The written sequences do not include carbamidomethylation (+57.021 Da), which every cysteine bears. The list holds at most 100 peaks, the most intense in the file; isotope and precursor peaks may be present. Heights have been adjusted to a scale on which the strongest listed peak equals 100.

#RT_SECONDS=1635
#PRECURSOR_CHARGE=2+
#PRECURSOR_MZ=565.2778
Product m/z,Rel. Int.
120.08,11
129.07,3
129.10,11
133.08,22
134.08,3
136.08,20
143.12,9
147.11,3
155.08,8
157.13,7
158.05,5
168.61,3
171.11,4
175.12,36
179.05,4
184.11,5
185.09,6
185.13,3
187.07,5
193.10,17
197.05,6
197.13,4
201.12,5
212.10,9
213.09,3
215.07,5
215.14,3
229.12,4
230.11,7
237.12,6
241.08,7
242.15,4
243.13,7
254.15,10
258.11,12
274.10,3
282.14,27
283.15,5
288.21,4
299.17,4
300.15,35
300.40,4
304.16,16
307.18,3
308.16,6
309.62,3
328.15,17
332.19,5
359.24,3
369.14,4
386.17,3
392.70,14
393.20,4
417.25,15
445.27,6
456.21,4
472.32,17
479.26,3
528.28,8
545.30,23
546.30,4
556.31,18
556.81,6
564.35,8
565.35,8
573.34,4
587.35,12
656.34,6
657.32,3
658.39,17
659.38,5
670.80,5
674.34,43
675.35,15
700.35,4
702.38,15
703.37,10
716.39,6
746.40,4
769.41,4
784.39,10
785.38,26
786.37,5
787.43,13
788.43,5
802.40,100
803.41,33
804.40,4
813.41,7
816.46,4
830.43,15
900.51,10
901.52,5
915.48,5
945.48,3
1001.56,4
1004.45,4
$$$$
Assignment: (fo)-EGIQEQLER
Chance of being right: 90%
Also possible: none
PTMs: formylation on the N-terminus
Calculated mass: 1128.5411 Da
Mass error: -0.1 ppm
Share of listed intensity explained: 51%
Backbone bonds with an ion: 8 of 8
Protein's organism: Arabidopsis thaliana
Precursor neutral mass: 1128.541 Da
Order taken from the database: none
Peak identities: y1 +R (175.12), y2 +E (304.16), y3 +L (417.25), y4 +Q (545.30), y5 +E (674.34), y6 +Q (802.40), y7 +I (915.48), b1 +(fo)-E (158.05), b2 +G (215.07), b3 +I (328.15), b4 +Q (456.21), y4-NH3 (528.28), y5-H2O (656.34), y5-NH3 (657.32), y6-H2O (784.39), y6-NH3 (785.38), y6-H2O^2+ (392.70), b2-H2O (197.05), a2 (187.07), a3 (300.15), int(GI-CO) (143.12), int(GI) (171.11), int(LE-CO) (215.14), int(QE-CO) (230.11), int(IQ) (242.15), int(LE) (243.13), int(QE) (258.11), int(GIQ) (299.17), int(QEQ) (386.17), y6-H2O^2+ M+1 (393.20), y4 M+1 (546.30), y5 M+1 (675.35), y6 M+1 (803.41), y6 M+2 (804.40)

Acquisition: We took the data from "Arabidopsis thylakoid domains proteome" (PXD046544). The sample under study is from Arabidopsis thaliana. Sample conditions: strain: Col-0; genotype: wild type; material: thylakoid stroma lamellae fraction. The protein sample was treated with trypsin for digestion. Run on Q Exactive, fragmented with HCD.